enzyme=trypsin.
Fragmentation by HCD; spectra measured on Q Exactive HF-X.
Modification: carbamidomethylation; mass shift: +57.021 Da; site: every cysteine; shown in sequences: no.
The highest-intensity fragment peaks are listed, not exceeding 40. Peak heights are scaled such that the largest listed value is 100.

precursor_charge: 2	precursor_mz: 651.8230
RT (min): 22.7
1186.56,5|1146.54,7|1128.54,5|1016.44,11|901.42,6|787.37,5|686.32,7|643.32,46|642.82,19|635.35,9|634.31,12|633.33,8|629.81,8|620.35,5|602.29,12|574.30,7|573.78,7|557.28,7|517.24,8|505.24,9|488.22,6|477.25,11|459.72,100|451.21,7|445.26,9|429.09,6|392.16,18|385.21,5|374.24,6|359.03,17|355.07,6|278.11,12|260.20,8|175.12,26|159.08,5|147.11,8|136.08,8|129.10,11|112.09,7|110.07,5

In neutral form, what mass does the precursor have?
First m/z − 1.00728, then × 2: 1301.631 Da.

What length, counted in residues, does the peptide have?
Its length is 11 residues.

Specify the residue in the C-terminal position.
R, that is, arginine.

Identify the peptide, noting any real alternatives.
1. VGIDNTEENRR: 99%

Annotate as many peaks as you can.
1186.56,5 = y10-17|1146.54,7 = y9|1128.54,5 = b10|1016.44,11 = y8-17|901.42,6 = y7-17|787.37,5 = y6-17|686.32,7 = y5-17|643.32,46 = precursor-17(2+)|642.82,19 = precursor-18(2+)|635.35,9 = unknown|634.31,12 = unknown|633.33,8 = unknown|629.81,8 = unknown|620.35,5 = unknown|602.29,12 = y10(2+)|574.30,7 = y4|573.78,7 = y9(2+)|557.28,7 = y4-17|517.24,8 = y8(2+)|505.24,9 = unknown|488.22,6 = unknown|477.25,11 = unknown|459.72,100 = y7(2+)|451.21,7 = y7-17(2+)|445.26,9 = y3|429.09,6 = unknown|392.16,18 = unknown|385.21,5 = b4|374.24,6 = unknown|359.03,17 = unknown|355.07,6 = unknown|278.11,12 = unknown|260.20,8 = unknown|175.12,26 = y1|159.08,5 = unknown|147.11,8 = unknown|136.08,8 = unknown|129.10,11 = a2|112.09,7 = imm. R-17|110.07,5 = unknown

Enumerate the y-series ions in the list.
y1, y3, y4, y7, y8, y9 and y10.